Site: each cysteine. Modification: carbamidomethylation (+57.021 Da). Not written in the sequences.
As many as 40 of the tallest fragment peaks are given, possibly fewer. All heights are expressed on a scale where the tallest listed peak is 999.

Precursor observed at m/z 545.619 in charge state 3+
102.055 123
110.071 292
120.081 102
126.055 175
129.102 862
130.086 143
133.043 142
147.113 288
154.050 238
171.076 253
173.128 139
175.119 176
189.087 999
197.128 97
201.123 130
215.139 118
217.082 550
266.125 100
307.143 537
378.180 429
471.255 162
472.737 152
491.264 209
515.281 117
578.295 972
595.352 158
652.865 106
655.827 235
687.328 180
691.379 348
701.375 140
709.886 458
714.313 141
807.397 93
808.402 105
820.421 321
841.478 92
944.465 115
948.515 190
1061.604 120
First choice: SENDKLKEISLACK, 99%
Intensity explained: 77% | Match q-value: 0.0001 | From protein: Isoform 4 of Microtubule-associated protein 4 (MAP4, P27816-4) | Location: 272-285 | Measured neutral mass: 1633.835 Da
Peak identities: [(102.055, "imm E"), (129.102, "y1-H2O+"), (130.086, "y1-NH3+"), (133.043, "imm C(cam)"), (147.113, "y1+"), (173.128, "int IS-CO"), (189.087, "a2+"), (201.123, "int IS"), (217.082, "b2+"), (307.143, "y2+"), (378.180, "y3+"), (471.255, "int NDKL"), (472.737, "b8++"), (491.264, "y4+"), (578.295, "y5+"), (595.352, "y10++"), (652.865, "y11++"), (687.328, "b6+"), (691.379, "y6+"), (701.375, "y12-NH3++"), (709.886, "y12++"), (820.421, "y7+"), (944.465, "b8+"), (948.515, "y8+"), (1061.604, "y9+")]

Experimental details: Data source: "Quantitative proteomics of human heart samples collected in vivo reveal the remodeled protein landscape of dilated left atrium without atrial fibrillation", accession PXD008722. Taxonomy: Homo sapiens. Tissue homogenized, TCA precipitated, reduced/alkylated, Lys-C/trypsin in-solution digest, C18 SepPak desalting, high-pH reversed-phase prefractionation into 12 fractions; nano-LC C18 1 h gradient, Q Exactive HF, positive ESI, data-dependent Top12 HCD. Sample details: material: right atrium biopsy; clinical group: mitral valve regurgitation; fraction: 4. Cleaved with trypsin. Fragmentation was done with HCD.